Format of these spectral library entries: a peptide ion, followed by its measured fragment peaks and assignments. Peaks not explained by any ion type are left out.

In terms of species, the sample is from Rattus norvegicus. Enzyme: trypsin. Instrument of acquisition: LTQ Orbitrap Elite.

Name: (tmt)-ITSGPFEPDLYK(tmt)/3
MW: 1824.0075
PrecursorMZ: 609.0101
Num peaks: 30
102.055 14 immonium E
120.081 16 immonium F
136.076 6 immonium Y
185.092 14 internal PD-28
213.087 49 internal PD
217.134 7 internal PF-28
230.170 42 whole tag
245.128 3 internal PF
277.118 3 internal FE
315.259 13 a1
326.171 11 internal PDL
343.254 23 b1
376.276 50 y1
432.755 4 y5^2+
444.302 13 b2
503.338 3 a3
513.324 4 b3-18
531.334 11 b3
539.339 63 y2
560.362 4 a4
570.345 6 b4-18
588.355 100 b4
652.423 31 y3
767.450 26 y4
804.481 20 a6
832.477 23 b6
864.504 36 y5
933.524 15 a7
961.520 24 b7
1173.607 4 b9
Conf.: 99%

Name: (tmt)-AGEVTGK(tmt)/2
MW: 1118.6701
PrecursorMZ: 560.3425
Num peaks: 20
230.170 100 whole tag
273.212 7 a1
301.208 8 b1
330.232 3 a2
358.228 4 b2
376.276 32 y1
433.296 11 y2
459.276 3 a3
487.272 14 b3
517.325 7 y3-17
534.346 12 y3
551.338 8 prec-18^2+
558.346 7 a4
586.338 11 b4
633.412 7 y4
687.392 5 b5
716.417 4 a6
726.403 4 b6-18
744.408 11 b6
819.479 11 y6
Conf.: 99%

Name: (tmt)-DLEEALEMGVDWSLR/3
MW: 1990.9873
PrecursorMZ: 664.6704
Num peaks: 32
102.055 27 immonium E
104.053 21 immonium M
157.134 6 internal AL-28
158.092 6 y1-17
159.092 10 immonium W
175.119 22 y1
185.129 5 internal AL
189.070 5 internal MG
215.140 4 internal LE-28
230.170 10 whole tag
243.134 9 internal LE
271.178 5 y2-17
288.204 4 y2
302.113 4 internal DW
345.199 6 b1
358.210 4 y3-17
375.234 10 y3
389.147 4 internal DWS
458.282 13 b2
544.290 4 y4-17
561.314 38 y4
587.324 34 b3
676.341 26 y5
688.371 9 a4
716.367 71 b4
775.412 9 y6
787.404 100 b5
832.431 50 y7
900.488 24 b6
963.472 29 y8
1029.530 26 b7
1092.516 19 y9
Conf.: 99%

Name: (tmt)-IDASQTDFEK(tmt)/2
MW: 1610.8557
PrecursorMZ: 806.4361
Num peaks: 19
230.170 100 whole tag
315.260 11 a1
343.253 11 b1
376.276 40 y1
458.281 35 b2
505.321 7 y2
529.322 8 b3
616.352 10 b4
652.386 23 y3
716.413 3 a5
744.417 7 b5
767.422 6 y4
797.443 5 prec-18^2+
868.475 7 y5
960.482 22 b7
1083.572 6 y7
1107.571 4 b8
1154.591 14 y8
1269.622 9 y9
Conf.: 99%